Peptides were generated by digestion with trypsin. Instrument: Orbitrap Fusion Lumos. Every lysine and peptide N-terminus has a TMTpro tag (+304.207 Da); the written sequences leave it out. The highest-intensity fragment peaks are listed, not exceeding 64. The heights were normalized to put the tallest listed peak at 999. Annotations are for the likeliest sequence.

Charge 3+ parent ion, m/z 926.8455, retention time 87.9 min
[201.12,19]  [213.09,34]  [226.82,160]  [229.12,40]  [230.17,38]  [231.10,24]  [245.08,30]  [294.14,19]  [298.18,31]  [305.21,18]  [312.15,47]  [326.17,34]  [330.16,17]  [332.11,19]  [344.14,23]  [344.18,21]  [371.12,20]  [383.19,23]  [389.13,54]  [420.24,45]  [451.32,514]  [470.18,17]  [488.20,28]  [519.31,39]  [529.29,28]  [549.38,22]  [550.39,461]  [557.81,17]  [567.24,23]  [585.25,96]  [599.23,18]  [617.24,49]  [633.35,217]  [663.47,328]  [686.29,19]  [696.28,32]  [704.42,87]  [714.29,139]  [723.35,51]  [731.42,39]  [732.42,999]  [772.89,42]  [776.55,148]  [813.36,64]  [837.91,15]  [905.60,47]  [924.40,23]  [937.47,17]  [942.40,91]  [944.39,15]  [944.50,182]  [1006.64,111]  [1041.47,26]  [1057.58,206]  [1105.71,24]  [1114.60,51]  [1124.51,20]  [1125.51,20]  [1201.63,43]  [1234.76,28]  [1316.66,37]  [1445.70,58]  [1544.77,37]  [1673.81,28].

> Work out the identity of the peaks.
y1 (451.32) | y2 (550.39) | y3 (663.47) | y4 (776.55) | y5 (905.60) | y6 (1006.64) | y7 (1105.71) | y8 (1234.76) | b1 (420.24) | b2 (519.31) | b3 (633.35) | b4 (732.42) | b6 (944.50) | b7 (1057.58) | b8 (1114.60) | b9 (1201.63) | b10 (1316.66) | b11 (1445.70) | b12 (1544.77) | b13 (1673.81) | a4 (704.42) | internal VT (201.12) | internal PD (213.09) | internal DI (229.12) | internal TE (231.10) | internal DE (245.08) | internal VPD (312.15) | internal PDI (326.17) | internal EVT (330.16) | internal SDE (332.11) | internal DEV (344.14) | internal TEI (344.18) | internal PDIG (383.19) | internal GSDE (389.13) | internal PDIGSD (585.25) | whole tag (305.21)

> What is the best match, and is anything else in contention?
1) DVNVPDIGSDEVEVTEILVK, 0.99

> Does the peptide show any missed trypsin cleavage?
None were missed.

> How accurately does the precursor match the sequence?
Using the theoretical m/z of 926.8471, one obtains an error of -1.8 ppm.